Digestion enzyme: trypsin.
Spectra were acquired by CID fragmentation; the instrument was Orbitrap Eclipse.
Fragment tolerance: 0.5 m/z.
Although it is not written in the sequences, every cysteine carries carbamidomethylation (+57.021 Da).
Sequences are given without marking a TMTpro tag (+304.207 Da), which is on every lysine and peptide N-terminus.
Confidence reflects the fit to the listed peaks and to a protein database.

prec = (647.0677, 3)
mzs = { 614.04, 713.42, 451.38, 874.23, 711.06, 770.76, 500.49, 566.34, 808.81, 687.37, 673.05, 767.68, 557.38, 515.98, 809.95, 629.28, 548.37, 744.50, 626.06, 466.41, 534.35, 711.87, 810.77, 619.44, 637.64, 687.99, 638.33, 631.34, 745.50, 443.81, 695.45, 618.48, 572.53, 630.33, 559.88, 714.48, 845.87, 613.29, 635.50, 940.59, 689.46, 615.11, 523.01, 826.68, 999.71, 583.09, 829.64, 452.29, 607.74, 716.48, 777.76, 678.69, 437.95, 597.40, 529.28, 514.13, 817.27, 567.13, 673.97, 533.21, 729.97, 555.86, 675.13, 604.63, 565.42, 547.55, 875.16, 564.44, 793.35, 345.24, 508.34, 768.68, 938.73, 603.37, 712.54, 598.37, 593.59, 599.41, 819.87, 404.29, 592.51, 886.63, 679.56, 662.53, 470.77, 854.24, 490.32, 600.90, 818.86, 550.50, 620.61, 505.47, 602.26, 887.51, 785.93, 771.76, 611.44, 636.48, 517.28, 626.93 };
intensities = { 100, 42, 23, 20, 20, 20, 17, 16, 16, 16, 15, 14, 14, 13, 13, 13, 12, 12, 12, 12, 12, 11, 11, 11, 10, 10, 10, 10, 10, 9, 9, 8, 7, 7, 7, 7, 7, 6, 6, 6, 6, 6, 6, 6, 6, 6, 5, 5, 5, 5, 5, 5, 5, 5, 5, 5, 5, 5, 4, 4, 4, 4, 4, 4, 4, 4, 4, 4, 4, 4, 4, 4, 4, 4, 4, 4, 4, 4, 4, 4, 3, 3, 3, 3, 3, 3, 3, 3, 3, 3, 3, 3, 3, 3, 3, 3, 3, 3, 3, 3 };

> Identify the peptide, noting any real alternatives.
VAQILGINIFDK, confident

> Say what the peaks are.
y1 at 451.38 | y2 at 566.34 | y3 at 713.42 | y5 at 940.59 | b1 at 404.29 | b4 at 716.48 | b5 at 829.64 | b6 at 886.63 | b6²⁺ at 443.81 | b7 at 999.71 | b7²⁺ at 500.49 | b8²⁺ at 557.38 | b9²⁺ at 614.04 | b10²⁺ at 687.37 | y3-H2O at 695.45 | y2-H2O or b8-H2O²⁺ at 548.37 | y1 M+1 at 452.29 | y3 M+1 at 714.48

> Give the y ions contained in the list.
y1, y2, y3 and y5.